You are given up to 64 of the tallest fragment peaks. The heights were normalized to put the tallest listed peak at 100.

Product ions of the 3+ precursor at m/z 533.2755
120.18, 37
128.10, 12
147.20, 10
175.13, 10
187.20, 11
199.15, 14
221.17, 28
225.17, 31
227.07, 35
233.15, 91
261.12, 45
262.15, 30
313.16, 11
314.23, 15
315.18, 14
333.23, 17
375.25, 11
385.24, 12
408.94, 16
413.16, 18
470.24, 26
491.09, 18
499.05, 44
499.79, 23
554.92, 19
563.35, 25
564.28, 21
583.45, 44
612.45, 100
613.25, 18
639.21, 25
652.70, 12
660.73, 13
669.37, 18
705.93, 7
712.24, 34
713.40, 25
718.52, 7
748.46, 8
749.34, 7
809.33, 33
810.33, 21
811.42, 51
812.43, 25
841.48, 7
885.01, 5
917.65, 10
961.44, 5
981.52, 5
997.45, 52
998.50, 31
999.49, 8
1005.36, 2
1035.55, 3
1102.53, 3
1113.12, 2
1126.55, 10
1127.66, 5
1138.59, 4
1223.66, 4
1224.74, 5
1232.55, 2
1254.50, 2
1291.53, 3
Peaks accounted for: 175.13 = y1 +R, 262.15 = y2 +S, 333.23 = y3 +A, 470.24 = y4 +H, 583.45 = y5 +L, 811.42 = y7 +VE, 997.45 = y8 +W, 499.05 = y8^2+, 1126.55 = y9 +E, 1223.66 = y10 +P, 612.45 = y10^2+, 261.12 = b2 +LF, 375.25 = b3 +N, 554.92 = y9-H2O^2+, 385.24 = b6-H2O^2+, 233.15 = a2, 712.24 = b12^2+ or y6, 120.18 = imm F, 812.43 = y7 13C, 998.50 = y8 13C, 1127.66 = y9 13C
ID: LFNPEWVELHASR
Conf.: 0.99
Elemental formula: C74H108N20O20
Calculated monoisotopic mass: 1596.8049 Da
Intensity explained: 55%
Bonds covered: 10 of 12
From protein: Dolichyl pyrophosphate Man9GlcNAc2 alpha-1,3-glucosyltransferase isoform X1 (alg6, A0AC58JR12)
Organism: Danio rerio
Observed mass: 1596.805 Da
Order not fixed by the main ion series: L1-F2, V7-E8

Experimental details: Sample source (organism): Danio rerio. Recorded for this sample: material: extracellular vesicles. Proteins were proteolysed with trypsin. The instrument in this experiment was LTQ Orbitrap; ions were fragmented by HCD. Fragments were measured at unit resolution, so match them within 0.5 m/z.